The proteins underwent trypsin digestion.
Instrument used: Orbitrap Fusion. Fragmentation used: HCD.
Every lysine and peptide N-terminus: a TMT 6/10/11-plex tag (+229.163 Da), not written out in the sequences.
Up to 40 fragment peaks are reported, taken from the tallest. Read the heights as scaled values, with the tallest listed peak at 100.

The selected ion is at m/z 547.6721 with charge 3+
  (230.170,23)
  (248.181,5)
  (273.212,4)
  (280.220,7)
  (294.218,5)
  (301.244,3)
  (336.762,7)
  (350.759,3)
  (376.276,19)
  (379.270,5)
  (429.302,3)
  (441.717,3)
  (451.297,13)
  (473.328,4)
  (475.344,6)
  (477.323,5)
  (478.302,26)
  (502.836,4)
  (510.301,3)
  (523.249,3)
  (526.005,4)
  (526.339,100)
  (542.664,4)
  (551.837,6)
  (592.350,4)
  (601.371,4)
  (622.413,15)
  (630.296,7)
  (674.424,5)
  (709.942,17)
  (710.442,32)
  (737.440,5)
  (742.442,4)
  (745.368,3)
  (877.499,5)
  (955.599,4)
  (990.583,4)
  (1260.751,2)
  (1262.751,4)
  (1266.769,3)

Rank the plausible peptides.
KLGM(ox)DFVK
Confidence: firm

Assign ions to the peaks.
intact tag	230.170
b1^2	294.218
b2^2	350.759
y1	376.276
b3^2	379.270
y2	475.344
b5^2	510.301
precursor-CH4SO^3	526.339
y3	622.413
y4	737.440
y6-CH4SO	877.499
b5-CH4SO	955.599
y7-CH4SO	990.583

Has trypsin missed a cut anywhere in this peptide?
Cleavage was missed after K1, for a total of 1.

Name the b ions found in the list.
b1, b2, b3 and b5.

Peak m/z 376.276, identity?
Identity of m/z 376.276: y1 - the last residue (K), charge 1+.

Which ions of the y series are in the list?
y1, y2, y3 and y4.